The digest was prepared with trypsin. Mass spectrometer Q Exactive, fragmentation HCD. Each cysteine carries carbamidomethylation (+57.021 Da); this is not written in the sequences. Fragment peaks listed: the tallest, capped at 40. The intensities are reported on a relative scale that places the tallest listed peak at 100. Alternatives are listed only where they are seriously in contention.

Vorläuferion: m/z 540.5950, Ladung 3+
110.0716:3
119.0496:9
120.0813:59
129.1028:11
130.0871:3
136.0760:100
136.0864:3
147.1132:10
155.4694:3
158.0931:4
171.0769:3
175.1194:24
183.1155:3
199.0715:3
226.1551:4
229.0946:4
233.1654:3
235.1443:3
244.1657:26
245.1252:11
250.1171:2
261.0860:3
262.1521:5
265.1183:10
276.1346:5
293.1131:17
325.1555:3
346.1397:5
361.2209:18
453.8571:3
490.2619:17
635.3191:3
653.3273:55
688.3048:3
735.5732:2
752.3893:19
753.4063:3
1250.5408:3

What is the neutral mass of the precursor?
Neutral mass: 1618.763 Da; formula: (m/z − 1.00728) × 3.

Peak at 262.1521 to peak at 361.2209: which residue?
The interval measures 99.0688 and matches valine (V), residue mass 99.0684.

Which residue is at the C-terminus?
That is arginine (R).

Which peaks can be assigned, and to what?
y(1) at 175.1194; y(2) at 262.1521; y(3) at 361.2209; y(4) at 490.2619; y(5) at 653.3273; y(6) at 752.3893; y(1)-NH3 at 158.0931; y(2)-NH3 at 245.1252; y(5)-H2O at 635.3191; b(2)-H2O at 199.0715; b(3)-H2O at 346.1397; int. NN at 229.0946; int. YE-CO at 265.1183; int. YE at 293.1131; imm. F at 120.0813; imm. Y at 136.0760

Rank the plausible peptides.
ESFLNNYVYEVSR 99%

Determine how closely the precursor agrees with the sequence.
The computed m/z is 540.5949; the error is therefore +0.3 ppm.